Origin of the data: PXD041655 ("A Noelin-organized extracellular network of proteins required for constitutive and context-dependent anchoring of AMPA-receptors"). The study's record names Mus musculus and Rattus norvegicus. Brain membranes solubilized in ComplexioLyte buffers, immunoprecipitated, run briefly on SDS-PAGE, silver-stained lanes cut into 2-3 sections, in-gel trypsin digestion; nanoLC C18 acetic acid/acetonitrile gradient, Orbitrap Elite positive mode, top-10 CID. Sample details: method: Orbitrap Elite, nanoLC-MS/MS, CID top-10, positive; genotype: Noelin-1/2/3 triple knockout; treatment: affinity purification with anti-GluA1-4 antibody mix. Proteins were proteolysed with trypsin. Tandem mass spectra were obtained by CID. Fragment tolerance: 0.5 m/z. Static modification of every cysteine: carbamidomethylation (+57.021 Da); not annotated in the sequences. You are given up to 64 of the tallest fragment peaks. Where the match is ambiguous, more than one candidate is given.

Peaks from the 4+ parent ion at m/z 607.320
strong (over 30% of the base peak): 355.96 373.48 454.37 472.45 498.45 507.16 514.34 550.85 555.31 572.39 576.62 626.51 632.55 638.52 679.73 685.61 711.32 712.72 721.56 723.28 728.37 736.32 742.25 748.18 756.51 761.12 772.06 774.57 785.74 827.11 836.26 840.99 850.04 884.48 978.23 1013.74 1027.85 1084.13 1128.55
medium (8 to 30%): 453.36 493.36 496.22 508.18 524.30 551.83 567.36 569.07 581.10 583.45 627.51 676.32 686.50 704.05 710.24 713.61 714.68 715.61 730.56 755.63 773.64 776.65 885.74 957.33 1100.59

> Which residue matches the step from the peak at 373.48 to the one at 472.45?
Spacing 98.97 -> valine (V), residue mass 99.07.

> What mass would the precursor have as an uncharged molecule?
That works out to 2425.251 Da: (m/z − 1.00728) × 4.

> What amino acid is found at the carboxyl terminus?
Lysine (K).

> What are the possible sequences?
ALDTLLEQTPKEDDEQQVIIK - very strong

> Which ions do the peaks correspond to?
y3	373.48
y4-H2O	454.37
y4	472.45
b5-H2O	496.22
b5	514.34
y5-NH3	583.45
y16 3+	638.52
y17 3+	676.32
y12 2+	721.56
y6 or b13 2+	728.37
b7	756.51
y13 2+	772.06
b14-H2O 2+	776.65
b14 2+ or y20 3+	785.74
y14 2+	836.26
b15 2+	850.04
b8	884.48
y16 2+	957.33
b17 2+	978.23
y17 2+	1013.74
b18 2+	1027.85
b19 2+	1084.13